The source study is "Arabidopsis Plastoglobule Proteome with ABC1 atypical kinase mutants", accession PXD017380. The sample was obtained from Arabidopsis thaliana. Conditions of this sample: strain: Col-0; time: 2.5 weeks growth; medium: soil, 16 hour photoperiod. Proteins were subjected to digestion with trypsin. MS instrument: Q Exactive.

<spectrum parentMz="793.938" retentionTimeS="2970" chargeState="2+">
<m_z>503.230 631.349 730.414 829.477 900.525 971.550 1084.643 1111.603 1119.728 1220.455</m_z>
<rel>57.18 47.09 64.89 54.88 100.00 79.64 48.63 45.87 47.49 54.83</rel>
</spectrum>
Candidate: [-17.0265]-QFFPLAAVVGQEGIK
Match confidence: 0.90
Formula: C76H115N17O20; Calculated monoisotopic mass: 1585.8504 Da; Cleavages seen: 6 of 14; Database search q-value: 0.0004; Neutral mass: 1585.861 Da; Residues whose order the peaks leave open: Q1-P4, G10-K15
Fragment matches: 631.349 = y6 | 730.414 = y7 | 829.477 = y8 | 900.525 = y9 | 971.550 = y10 | 1084.643 = y11 | 503.230 = b4